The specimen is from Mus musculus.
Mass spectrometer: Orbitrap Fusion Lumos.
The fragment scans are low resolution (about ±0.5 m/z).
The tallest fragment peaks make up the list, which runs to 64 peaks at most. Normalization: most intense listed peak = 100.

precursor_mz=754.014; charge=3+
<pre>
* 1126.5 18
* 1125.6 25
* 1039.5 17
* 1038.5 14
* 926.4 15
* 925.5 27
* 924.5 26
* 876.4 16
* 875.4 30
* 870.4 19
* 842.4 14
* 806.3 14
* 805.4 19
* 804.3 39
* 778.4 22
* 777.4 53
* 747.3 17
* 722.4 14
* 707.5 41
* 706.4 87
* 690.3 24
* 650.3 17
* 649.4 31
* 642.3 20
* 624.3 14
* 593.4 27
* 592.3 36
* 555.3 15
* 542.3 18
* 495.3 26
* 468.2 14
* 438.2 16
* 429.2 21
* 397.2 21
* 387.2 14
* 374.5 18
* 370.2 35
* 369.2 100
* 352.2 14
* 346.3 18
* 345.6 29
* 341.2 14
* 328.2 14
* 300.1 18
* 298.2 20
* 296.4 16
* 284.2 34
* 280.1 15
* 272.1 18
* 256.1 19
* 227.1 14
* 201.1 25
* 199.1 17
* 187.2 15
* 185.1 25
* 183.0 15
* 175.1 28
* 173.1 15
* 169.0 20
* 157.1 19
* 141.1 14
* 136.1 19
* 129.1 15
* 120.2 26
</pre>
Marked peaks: 175.1 is y1 +R; 272.1 is y2 +P; 690.3 is y6; 747.3 is y7 +G; 804.3 is y8 +G; 875.4 is y9 +A; 201.1 is b2 +IS; 298.2 is b3 +P; 842.4 is b9; 1125.6 is b12 +PGE; 157.1 is y1-H2O; 495.3 is y5-H3PO4; 592.3 is y6-H3PO4; 649.4 is y7-H3PO4; 706.4 is y8-H3PO4; 777.4 is y9-H3PO4; 924.5 is y10-H3PO4; 173.1 is a2; 341.2 is a4; 352.2 is y3-NH3 or b4-NH3; 369.2 is y3 or b4; 120.2 is imm(F); 707.5 is y8-H3PO4+i; 778.4 is y9-H3PO4+i; 805.4 is y8+i; 876.4 is y9+i; 1126.5 is b12+i
Proposed sequence: ISPAPSDSSPGELFAGGPGS(ph)PPR (confidence 0.99)
Modified residues: phosphorylation on S20
Theoretical neutral mass: 2259.0209 Da
Share of listed intensity explained: 54%
Bond coverage: 10 of 22
Source protein: PH domain leucine-rich repeat-containing protein phosphatase 1 (Phlpp1, Q8CHE4)
Protein's organism: Mus musculus
Order not shown by the fragments: I1-S2, A4-S9, P10-E12, L13-F14, P18-P21